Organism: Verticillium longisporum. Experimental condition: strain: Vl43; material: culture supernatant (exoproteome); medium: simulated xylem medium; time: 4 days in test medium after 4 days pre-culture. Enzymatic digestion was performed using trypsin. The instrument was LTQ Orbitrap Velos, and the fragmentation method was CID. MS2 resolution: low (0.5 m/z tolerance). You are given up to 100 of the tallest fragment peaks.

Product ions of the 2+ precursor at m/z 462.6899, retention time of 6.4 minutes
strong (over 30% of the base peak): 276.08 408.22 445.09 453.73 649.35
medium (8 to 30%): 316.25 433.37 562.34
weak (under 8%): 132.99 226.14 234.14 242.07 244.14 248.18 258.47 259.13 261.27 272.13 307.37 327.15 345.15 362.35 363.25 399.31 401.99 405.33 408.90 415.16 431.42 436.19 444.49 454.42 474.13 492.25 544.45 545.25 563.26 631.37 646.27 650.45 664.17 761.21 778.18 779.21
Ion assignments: 649.35 -> y6, 276.08 -> b2, 453.73 -> p-H2O(2+), 316.25 -> y6-H2O(2+), 562.34 -> y5, 433.37 -> y4, 362.35 -> y3, 650.45 -> y6+i, 563.26 -> b5, 631.37 -> y6-H2O, 259.13 -> b2-NH3, 405.33 -> y7(2+), 261.27 -> y2, 492.25 -> b4, 248.18 -> a2, 474.13 -> b4-H2O, 646.27 -> b6-H2O
Proposed peptides:
* DC[+57.0215]SEATNK | very strong
PTMs: carbamidomethylation on C2
Chemical formula: C34H57N11O17S
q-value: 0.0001
Residues whose order the peaks leave open: N7-K8